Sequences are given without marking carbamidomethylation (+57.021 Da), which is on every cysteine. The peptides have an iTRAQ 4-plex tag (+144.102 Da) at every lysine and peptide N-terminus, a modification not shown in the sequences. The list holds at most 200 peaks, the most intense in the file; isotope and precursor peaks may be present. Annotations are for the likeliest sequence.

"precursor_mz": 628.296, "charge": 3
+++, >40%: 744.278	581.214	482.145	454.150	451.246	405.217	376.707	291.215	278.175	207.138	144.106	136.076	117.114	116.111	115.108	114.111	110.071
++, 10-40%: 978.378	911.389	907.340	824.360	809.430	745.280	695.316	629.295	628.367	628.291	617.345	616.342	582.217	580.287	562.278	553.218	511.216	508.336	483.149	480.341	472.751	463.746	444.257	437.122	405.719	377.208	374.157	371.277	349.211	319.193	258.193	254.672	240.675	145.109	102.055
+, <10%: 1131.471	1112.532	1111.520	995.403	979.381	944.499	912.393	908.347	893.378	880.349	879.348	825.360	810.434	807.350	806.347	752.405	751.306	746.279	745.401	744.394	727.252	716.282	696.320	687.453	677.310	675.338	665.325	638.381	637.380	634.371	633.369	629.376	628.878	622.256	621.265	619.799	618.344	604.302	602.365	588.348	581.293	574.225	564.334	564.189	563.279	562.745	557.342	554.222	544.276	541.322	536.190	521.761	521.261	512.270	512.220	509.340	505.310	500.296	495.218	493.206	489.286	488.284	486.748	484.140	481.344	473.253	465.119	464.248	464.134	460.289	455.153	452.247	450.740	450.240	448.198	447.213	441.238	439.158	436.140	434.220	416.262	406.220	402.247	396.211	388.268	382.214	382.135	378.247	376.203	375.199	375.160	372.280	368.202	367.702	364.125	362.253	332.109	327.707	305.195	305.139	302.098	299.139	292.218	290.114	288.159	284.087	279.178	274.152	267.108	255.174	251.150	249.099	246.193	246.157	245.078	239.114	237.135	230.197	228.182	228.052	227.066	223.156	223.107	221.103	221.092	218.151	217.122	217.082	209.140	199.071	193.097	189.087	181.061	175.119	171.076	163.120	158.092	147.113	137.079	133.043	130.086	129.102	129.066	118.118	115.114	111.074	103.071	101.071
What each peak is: 291.215 -> y1 +K | 451.246 -> y2 +C | 580.287 -> y3 +E | 695.316 -> y4 +D | 824.360 -> y5 +E | 911.389 -> y6 +S | 1131.471 -> y8 +GY | 258.193 -> b1 +I | 371.277 -> b2 +I | 508.336 -> b3 +H | 254.672 -> b3^2 | 637.380 -> b4 +E | 319.193 -> b4^2 | 752.405 -> b5 +D | 376.707 -> b5^2 | 809.430 -> b6 +G | 405.217 -> b6^2 | 486.748 -> b7^2 +Y | 434.220 -> y2-17 | 562.278 -> y3-18 | 677.310 -> y4-18 | 806.347 -> y5-18 | 893.378 -> y6-18 | 367.702 -> b5-18^2 | 396.211 -> b6-18^2 | 521.261 -> b8-18^2 | 230.197 -> a1 | 480.341 -> a3 | 284.087 -> int(EDG-18) | 302.098 -> int(EDG) | 332.109 -> int(SED) | 364.125 -> int(HED-18) | 382.135 -> int(HED) | 439.158 -> int(HEDG) | 495.218 -> int(IHED) | 102.055 -> imm(E) | 110.071 -> imm(H) | 133.043 -> imm(C(cam)) | 136.076 -> imm(Y) | 145.109 -> whole tag | 114.111 -> reporter | 115.108 -> reporter | 115.114 -> reporter | 116.111 -> reporter | 117.114 -> reporter | 111.074 -> imm(H) isotope | 118.118 -> reporter isotope | 137.079 -> imm(Y) isotope | 255.174 -> b3^2 isotope | 292.218 -> y1 isotope | 368.202 -> b5-18^2 isotope | 372.280 -> b2 isotope | 377.208 -> b5^2 isotope | 405.719 -> b6^2 isotope | 406.220 -> b6^2 2nd isotope | 452.247 -> y2 isotope | 481.344 -> a3 isotope | 509.340 -> b3 isotope | 521.761 -> b8-18^2 isotope | 563.279 -> y3-18 isotope | 581.293 -> y3 isotope | 638.381 -> b4 isotope | 696.320 -> y4 isotope | 807.350 -> y5-18 isotope | 810.434 -> b6 isotope | 825.360 -> y5 isotope | 912.393 -> y6 isotope
Assignment: IIHEDGYSEDECK
Est. probability: 99%
Modifications: only the fixed ones | Monoisotopic mass: 1881.8658 Da | Share of listed intensity explained: 48% | Cleavages seen: 12 of 12 | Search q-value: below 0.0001 | Source protein: Guanine nucleotide-binding protein G(i) subunit alpha-3 (Gnai3, Q9DC51) | Protein positions: 55-67 | Protein's organism: Mus musculus | Residues the ladder does not order: none

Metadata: The sample comes from Mus musculus. Sample conditions: material: sperm; itraq mix: Cmtm4 knockout and wild type. Proteins were digested with trypsin. Acquisition was done on Q Exactive.